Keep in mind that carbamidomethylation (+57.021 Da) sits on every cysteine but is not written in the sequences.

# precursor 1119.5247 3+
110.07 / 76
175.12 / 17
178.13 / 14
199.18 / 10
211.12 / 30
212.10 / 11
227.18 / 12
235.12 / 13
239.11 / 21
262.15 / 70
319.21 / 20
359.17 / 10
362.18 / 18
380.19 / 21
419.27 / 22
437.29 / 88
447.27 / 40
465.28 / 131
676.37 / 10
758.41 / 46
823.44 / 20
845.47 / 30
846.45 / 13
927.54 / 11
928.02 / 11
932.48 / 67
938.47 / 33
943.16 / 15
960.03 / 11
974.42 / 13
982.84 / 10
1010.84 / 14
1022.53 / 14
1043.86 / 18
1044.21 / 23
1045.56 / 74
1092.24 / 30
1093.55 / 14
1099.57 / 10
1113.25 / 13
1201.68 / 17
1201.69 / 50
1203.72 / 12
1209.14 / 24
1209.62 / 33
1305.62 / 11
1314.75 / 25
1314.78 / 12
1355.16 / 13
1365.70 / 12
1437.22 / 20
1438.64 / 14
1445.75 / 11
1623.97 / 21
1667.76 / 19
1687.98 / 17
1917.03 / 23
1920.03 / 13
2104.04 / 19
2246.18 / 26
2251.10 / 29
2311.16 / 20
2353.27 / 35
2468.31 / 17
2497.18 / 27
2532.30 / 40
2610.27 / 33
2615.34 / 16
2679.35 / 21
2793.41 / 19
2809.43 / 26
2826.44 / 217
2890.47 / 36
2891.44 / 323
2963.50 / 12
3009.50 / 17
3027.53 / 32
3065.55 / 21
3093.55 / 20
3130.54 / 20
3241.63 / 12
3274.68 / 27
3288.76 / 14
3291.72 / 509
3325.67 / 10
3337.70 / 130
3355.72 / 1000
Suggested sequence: GNEM(ox)AEVLMDFPQLTMTLPDGREESVM(ox)KR
Match confidence: unlikely, 30%
Alternative assignments: GNEM(ox)AEVLMDFPQLTM(ox)TLPDGREESVMKR (unlikely, 25%); something else (possible, 45%)
The site of the modification is ambiguous.
Assigned peaks under the best match: 175.12 y1, 1305.62 y22++, 1355.16 y23++, 2104.04 y18, 2251.10 y19, 2497.18 y21, 2610.27 y22, 2891.44 y25-H2O

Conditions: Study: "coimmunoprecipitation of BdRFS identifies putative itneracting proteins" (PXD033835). The sample analysed here came from Brachypodium distachyon. Recorded for this sample: material: leaf; health: healthy; extract: co-immunoprecipitation eluate, in-gel trypsin digest. Proteolysis was carried out with trypsin. The data come from Q Exactive HF. Fragment m/z values are singly charged equivalents where a charge could be assigned, and as recorded otherwise.